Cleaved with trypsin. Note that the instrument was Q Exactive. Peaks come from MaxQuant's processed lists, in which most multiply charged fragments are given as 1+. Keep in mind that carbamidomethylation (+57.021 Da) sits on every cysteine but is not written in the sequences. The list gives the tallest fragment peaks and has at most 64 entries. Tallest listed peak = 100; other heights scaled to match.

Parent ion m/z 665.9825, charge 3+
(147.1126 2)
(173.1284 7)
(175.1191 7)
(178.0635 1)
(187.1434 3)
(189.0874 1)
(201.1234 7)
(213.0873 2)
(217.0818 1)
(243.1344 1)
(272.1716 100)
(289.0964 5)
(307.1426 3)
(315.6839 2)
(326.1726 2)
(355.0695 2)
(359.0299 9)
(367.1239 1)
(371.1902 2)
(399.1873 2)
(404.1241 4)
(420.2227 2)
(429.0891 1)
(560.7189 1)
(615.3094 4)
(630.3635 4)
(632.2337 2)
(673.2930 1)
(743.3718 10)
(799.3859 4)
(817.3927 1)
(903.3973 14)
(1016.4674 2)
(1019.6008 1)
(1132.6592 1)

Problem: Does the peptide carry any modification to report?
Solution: No, there is none to report.

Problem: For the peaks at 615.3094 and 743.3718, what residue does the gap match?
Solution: For a gap of 128.0624, the match is glutamine (Q), with residue mass 128.0586.

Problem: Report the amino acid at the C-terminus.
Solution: R = arginine.

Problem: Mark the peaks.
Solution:
mz,ion
272.1716,y(2)
903.3973,y(7)
743.3718,y(6)
201.1234,int. SL
175.1191,y(1)
173.1284,int. SL-CO
289.0964,int. CQ
615.3094,y(5)
404.1241,int. CQD
799.3859,b(8)-H2O
399.1873,b(4)-H2O
213.0873,int. DP
326.1726,int. IDP
817.3927,b(8)
243.1344,int. LE
217.0818,b(2)
189.0874,a(2)

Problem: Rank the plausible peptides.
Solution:
1. ESSLETLGYICQDIDPR (99%)

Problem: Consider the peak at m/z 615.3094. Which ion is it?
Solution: Ion y(5) is the peak at m/z 615.3094: the last 5 residues (DIDPR), charge 1+.

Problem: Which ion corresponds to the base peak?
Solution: For m/z 272.1716, the assignment is y(2): the last 2 residues (PR), charge 1+.

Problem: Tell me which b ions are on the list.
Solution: b2 and b8.